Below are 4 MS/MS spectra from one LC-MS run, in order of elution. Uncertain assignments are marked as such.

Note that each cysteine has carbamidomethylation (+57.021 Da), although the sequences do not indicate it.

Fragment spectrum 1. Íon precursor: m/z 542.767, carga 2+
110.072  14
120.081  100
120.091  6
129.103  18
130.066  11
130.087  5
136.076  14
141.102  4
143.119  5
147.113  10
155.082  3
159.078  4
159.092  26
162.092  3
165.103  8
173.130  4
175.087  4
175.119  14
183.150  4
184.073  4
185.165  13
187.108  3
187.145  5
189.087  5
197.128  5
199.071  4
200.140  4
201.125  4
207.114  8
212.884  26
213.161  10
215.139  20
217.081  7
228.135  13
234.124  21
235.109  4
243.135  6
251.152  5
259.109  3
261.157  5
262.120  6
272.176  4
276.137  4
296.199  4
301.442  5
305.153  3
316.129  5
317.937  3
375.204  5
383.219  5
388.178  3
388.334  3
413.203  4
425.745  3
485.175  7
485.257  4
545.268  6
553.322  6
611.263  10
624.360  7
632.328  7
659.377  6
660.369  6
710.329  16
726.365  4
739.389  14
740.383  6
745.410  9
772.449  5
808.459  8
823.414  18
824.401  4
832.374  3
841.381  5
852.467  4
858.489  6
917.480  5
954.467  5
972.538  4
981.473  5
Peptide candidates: {"NFLVECFR": "low, 55%"}
Peak assignments:
ion	m/z
y(1)	175.119
y(4)	611.263
y(5)	710.329
y(6)	823.414
b(2)	262.120
b(3)	375.204
a(2)	234.124
imm. F	120.081

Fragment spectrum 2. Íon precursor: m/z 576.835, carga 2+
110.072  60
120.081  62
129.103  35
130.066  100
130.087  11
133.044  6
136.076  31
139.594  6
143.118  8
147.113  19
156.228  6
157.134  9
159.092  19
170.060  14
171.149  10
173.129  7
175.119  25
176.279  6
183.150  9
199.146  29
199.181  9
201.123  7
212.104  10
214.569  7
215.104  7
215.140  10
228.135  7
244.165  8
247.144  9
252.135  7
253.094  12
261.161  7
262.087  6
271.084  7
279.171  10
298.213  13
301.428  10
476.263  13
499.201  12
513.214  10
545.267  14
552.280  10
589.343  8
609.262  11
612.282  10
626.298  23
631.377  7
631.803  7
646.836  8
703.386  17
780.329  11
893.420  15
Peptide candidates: none found

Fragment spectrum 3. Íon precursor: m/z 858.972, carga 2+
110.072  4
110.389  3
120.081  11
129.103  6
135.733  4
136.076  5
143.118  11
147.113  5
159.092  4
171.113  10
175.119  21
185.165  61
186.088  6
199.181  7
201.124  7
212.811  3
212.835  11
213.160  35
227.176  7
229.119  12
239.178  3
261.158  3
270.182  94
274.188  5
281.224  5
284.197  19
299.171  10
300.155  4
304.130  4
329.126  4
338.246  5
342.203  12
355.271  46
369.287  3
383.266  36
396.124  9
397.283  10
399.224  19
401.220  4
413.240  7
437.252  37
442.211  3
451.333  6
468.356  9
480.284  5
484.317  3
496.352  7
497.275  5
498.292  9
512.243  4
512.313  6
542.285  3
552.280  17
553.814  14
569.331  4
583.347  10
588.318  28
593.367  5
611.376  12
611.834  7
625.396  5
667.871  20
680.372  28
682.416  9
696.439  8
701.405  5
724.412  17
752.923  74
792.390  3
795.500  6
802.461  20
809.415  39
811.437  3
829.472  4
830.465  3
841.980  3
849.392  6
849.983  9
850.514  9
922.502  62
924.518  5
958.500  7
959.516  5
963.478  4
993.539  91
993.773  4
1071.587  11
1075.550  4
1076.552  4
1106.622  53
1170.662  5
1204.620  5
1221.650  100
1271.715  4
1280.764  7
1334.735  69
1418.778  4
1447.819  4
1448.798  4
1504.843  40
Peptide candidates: {"ILGLGDLGGYGMGIPVGK": "low, 50%"}
Peak assignments:
ion	m/z
y(1)	147.113
y(7)	701.405
b(2)	227.176
b(3)	284.197
b(4)	397.283
b(6)	569.331
b(7)	682.416
b(10)	959.516
y(1)-H2O	129.103
a(2)	199.181
a(4)	369.287
imm. Y	136.076
Likely also present: LVGLLDLALEKDYVR (2+, m/z 859.00): y(1) 175.119, b(2) 213.160, b(3) 270.182, y(2) 274.188, b(4) 383.266, y(3) 437.252, b(5) 496.352, y(4) 552.280, b(6) 611.376, y(5) 680.372, b(8) 795.500, y(6) 809.415, y(7) 922.502, y(8) 993.539, y(9) 1106.622, y(10) 1221.650, y(11) 1334.735, y(12) 1447.819, y(13) 1504.843

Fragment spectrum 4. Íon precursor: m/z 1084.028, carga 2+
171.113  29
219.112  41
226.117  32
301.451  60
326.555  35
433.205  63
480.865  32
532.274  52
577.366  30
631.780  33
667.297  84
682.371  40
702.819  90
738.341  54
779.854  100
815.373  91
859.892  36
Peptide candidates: not identified

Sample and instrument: Organism: Danio rerio. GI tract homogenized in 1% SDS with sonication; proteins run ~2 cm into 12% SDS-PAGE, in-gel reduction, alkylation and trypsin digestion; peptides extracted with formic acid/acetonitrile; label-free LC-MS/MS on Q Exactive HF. The sample: material: gastrointestinal tract. Digestion enzyme: trypsin. Peptides were fragmented with HCD and the spectra were recorded on Q Exactive HF.